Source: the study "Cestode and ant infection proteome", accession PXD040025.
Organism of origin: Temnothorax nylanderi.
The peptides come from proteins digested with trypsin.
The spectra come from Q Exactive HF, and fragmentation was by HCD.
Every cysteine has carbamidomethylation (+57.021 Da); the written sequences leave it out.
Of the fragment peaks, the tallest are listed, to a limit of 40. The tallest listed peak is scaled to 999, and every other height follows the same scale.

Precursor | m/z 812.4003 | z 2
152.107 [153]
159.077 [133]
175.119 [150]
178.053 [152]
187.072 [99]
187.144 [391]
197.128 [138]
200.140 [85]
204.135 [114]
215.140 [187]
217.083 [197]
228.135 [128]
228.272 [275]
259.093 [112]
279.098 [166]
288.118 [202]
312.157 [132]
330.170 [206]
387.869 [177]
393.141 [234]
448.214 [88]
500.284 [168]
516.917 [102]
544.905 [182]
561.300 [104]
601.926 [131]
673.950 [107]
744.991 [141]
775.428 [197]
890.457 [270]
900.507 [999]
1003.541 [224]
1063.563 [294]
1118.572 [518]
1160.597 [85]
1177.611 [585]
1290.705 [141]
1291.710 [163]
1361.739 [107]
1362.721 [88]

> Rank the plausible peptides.
1. YDNIDLDTILASDR (0.99)

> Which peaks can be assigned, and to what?
y10 = 1118.572, y8 = 890.457, b3 = 393.141, y9 = 1003.541, y7 = 775.428, b2 = 279.098, y1 = 175.119, y5 = 561.300, y4 = 448.214

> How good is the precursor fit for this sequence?
The calculated m/z comes out at 812.3967, for an error of +4.5 ppm.

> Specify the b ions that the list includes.
b2 and b3.

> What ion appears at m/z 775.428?
The ion y7 gives the peak at m/z 775.428; it corresponds to the last 7 residues (TILASDR), charge 1+.